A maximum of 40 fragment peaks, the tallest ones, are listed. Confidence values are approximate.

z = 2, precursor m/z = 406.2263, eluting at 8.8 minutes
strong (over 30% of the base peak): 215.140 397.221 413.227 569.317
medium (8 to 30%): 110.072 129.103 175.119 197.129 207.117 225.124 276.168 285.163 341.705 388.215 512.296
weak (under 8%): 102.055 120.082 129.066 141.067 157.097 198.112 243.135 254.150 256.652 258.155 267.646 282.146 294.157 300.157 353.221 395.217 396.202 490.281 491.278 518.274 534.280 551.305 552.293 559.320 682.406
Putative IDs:
* ELGVHTR	almost certain
Mods: none
Formula: C34H58N12O11
Calculated mass: 810.4348 Da
Intensity explained: 82%
Protein: Pyrroline-5-carboxylate reductase (proC, A0A1M6CFV4)
Residues: 50-56
Precursor neutral mass: 810.438 Da
Order not fixed by the main ion series: none
Peaks accounted for:
175.119 y1
276.168 y2
413.227 y3
512.296 y4
256.652 y4^2
569.317 y5
285.163 y5^2
682.406 y6
341.705 y6^2
243.135 b2
300.157 b3
258.155 y2-18
395.217 y3-18
396.202 y3-17
551.305 y5-18
552.293 y5-17
225.124 b2-18
282.146 b3-18
518.274 b5-18
102.055 a1
215.140 a2
397.221 p-18^2
129.103 GV-28 internal
157.097 GV internal
294.157 GVH internal
110.072 imm. H

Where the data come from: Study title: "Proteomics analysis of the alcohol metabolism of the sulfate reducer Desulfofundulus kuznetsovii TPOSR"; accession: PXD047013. This sample is of Desulfofundulus sp. TPOSR origin. The sample: strain: TPOSR (DSM 110707); genome: GCF_011393055.1; material: cells; treatment: lactate (20 mM) as electron donor; time: mid-exponential phase. Proteins were cut into peptides with trypsin. The instrument was Orbitrap Exploris 480, and the fragmentation method was HCD.